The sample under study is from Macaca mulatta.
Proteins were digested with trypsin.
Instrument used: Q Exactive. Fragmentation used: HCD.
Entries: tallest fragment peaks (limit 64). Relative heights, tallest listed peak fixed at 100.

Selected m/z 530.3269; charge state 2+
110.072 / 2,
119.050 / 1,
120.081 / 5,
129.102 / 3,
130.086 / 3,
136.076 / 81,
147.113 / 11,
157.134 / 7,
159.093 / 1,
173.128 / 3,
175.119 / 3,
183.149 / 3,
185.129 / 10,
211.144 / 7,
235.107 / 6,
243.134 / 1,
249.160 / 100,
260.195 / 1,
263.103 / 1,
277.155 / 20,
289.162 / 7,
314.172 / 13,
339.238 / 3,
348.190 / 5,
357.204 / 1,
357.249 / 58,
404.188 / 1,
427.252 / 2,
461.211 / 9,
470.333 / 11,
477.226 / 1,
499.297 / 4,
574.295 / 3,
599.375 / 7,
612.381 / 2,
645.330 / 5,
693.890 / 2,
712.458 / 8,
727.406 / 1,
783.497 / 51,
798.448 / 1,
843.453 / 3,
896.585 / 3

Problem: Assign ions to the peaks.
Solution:
* 129.102 = y1-18
* 130.086 = y1-17
* 136.076 = immonium Y
* 147.113 = y1
* 157.134 = internal-IA-28
* 183.149 = internal-IP-28
* 185.129 = internal-IA
* 211.144 = internal-IP
* 243.134 = internal-LE
* 249.160 = a2
* 260.195 = y2
* 277.155 = b2
* 314.172 = internal-ALE
* 339.238 = y3-18
* 348.190 = b3
* 357.249 = y3
* 427.252 = internal-IALE
* 470.333 = y4
* 599.375 = y5
* 712.458 = y6
* 783.497 = y7
* 896.585 = y8

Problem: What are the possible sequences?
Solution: YIALEIPLK [confident, 99%]

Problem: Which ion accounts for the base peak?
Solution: That peak, m/z 249.160, is a2: the first 2 residues (YI), charge 1+, minus CO.

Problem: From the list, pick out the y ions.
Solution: y1, y2, y3, y4, y5, y6, y7 and y8.

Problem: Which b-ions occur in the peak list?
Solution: b2 and b3.